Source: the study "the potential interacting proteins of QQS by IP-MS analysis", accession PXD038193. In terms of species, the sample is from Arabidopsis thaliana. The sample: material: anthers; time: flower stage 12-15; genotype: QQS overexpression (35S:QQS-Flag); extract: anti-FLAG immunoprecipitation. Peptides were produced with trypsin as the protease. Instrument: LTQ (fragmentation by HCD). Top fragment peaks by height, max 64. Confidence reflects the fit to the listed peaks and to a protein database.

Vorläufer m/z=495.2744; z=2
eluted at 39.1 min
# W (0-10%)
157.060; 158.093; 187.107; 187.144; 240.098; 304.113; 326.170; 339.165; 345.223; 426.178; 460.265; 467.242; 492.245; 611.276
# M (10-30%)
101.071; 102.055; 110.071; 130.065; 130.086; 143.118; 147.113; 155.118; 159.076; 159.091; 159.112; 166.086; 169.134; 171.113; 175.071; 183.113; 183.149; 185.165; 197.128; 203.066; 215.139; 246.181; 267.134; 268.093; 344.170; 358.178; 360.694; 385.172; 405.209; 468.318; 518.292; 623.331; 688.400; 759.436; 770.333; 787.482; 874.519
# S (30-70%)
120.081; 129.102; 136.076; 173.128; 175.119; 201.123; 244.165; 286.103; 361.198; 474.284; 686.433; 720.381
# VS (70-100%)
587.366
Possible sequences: {"DSTVLLWR": 0.99}
PTMs: none
Matched intensity: 35%
Bond coverage: 7 of 7
Stretches of unproven order: none
Peaks accounted for:
ion	m/z
y1-NH3	158.093
W immonium	159.091
a2	175.071
y1	175.119
b2	203.066
b3-H2O	286.103
b3	304.113
y2-NH3	344.170
y2	361.198
b4-H2O	385.172
y3	474.284
y4	587.366
y5	686.433
y6	787.482
y7	874.519